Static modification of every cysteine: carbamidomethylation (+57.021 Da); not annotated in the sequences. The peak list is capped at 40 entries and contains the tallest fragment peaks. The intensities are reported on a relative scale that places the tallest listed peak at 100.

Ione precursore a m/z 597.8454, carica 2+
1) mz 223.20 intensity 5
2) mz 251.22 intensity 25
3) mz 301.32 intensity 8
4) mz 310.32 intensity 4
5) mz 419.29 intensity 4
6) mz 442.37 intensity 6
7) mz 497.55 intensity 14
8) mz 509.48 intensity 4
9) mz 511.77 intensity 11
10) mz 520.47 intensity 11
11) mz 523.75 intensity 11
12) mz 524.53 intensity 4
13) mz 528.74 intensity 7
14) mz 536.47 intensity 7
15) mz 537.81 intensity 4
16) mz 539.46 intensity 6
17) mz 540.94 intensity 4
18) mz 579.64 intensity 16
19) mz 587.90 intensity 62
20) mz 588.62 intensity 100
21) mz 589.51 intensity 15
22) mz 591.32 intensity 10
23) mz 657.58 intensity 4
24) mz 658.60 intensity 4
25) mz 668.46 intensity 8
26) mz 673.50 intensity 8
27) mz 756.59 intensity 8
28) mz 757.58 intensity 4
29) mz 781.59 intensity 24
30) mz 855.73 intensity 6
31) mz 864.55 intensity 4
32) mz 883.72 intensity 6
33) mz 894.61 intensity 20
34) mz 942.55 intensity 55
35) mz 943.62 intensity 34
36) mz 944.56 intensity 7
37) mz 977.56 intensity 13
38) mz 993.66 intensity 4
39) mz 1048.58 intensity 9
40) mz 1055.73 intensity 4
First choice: NSVLLEHAIAK [99%]
Error: -0.5 ppm; Explained intensity: 39%; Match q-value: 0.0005; Precursor neutral mass: 1193.676 Da
Fragment ions:
301.32 b3+
497.55 y9++
509.48 b5-H2O+
539.46 y5+
540.94 y10++
588.62 p-H2O++
668.46 y6+
781.59 y7+
864.55 b8+
894.61 y8+
977.56 b9+
993.66 y9+
1048.58 b10+

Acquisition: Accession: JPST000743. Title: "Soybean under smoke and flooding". Experimental condition: organism: Glycine max. Protease: trypsin. Acquisition instrument: LTQ Orbitrap. The fragment scans are low resolution (about ±0.5 m/z).